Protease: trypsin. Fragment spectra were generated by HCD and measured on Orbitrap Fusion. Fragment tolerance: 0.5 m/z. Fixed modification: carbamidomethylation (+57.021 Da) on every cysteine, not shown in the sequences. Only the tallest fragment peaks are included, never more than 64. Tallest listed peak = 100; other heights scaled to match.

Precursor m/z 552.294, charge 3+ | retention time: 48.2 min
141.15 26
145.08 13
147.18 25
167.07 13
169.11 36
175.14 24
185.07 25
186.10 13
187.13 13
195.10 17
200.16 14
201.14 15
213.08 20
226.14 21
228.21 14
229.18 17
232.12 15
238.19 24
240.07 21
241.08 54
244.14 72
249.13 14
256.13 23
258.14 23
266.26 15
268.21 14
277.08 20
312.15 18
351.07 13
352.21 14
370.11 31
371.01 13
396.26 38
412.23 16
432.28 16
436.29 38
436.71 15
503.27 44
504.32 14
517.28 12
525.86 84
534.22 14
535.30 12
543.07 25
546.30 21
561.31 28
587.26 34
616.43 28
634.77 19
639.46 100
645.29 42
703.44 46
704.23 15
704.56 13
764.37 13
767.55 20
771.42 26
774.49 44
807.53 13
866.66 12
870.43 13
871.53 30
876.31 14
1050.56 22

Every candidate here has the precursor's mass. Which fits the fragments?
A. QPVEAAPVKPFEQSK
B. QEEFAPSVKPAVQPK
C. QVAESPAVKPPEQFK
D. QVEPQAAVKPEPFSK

Option B, QEEFAPSVKPAVQPK. Tally of matched b and y ions: 4 for A, 12 for B, 4 for C and 6 for D.

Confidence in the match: very strong
Peak labels: 147.18 y1, 226.14 y2-H2O, 240.07 b2-H2O, 241.08 b2-NH3, 244.14 y2, 258.14 b2, 370.11 b3-NH3, 525.86 y10²⁺, 534.22 b4, 561.31 y11²⁺, 587.26 b5-H2O, 634.77 y12²⁺, 639.46 y6, 764.37 y14²⁺, 767.55 y7, 771.42 b7-H2O, 866.66 y8, 1050.56 y10